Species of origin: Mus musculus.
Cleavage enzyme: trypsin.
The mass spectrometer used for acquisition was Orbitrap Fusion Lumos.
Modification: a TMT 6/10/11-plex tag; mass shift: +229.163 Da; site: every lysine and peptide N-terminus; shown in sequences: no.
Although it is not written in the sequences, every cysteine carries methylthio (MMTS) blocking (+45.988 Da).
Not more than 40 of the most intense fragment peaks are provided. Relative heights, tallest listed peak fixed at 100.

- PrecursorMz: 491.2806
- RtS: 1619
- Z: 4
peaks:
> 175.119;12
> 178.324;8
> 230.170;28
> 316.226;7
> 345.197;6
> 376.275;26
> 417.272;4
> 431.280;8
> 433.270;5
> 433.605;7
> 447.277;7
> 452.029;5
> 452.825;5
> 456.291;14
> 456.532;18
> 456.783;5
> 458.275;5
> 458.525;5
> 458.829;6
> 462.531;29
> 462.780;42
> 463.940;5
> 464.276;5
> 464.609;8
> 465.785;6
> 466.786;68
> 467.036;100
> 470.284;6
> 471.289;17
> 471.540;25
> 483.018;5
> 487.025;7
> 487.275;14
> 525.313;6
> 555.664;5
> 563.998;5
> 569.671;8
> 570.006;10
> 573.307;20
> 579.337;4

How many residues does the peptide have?
12 residues long.

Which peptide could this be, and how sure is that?
1) DLDKPRRS(ph)PALR	99%

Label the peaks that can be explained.
175.119 y1, 456.291 y4, 463.940 y9^3, 345.197 b1, 573.307 b3, 465.785 b4^2, 447.277 b7^3, 525.313 y5-H3PO4, 456.783 b4-H2O^2, 466.786 parent-H3PO4^4, 487.025 parent-NH3^4, 230.170 whole tag, 464.276 y9^3+i, 464.609 y9^3+2i, 467.036 parent-H3PO4^4+i, 487.275 parent-NH3^4+i